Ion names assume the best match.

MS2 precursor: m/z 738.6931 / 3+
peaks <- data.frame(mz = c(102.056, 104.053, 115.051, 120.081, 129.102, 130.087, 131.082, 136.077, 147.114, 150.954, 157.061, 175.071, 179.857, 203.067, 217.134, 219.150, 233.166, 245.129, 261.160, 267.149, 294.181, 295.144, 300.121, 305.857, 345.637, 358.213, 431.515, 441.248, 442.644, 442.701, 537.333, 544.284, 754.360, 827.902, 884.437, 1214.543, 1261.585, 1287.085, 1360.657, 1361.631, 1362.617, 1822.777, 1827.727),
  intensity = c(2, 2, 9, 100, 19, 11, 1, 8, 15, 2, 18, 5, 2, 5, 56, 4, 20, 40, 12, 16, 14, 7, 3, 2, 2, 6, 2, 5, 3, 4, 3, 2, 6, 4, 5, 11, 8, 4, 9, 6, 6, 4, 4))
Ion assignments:
147.114 → y1
294.181 → y2
441.248 → y3
1261.585 → y9
1360.657 → y10
754.360 → y11^2+
827.902 → y12^2+
884.437 → y13^2+
203.067 → b2
300.121 → b3
129.102 → y1-18
130.087 → y1-17
175.071 → a2
217.134 → internal PF-28
233.166 → internal FL-28
245.129 → internal PF
261.160 → internal FL
267.149 → internal FF-28
295.144 → internal FF
358.213 → internal PFL
102.056 → E immonium
120.081 → F immonium
136.077 → Y immonium
Call: SDPFLFFVDEERYQFFK 0.99
Elemental formula: C108H144N22O29 | Precursor mass error: +4.7 ppm | Cleavages seen: 10 of 16 | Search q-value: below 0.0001 | Stretches of unproven order: S1-D2, D9-Q14

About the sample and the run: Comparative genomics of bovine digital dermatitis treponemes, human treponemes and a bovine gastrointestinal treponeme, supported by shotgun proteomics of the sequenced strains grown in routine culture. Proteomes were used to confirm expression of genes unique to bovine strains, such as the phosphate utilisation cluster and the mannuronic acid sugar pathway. Experimental condition: material: cell pellet. Enzyme used for proteolysis: trypsin. Source instrument: Q Exactive.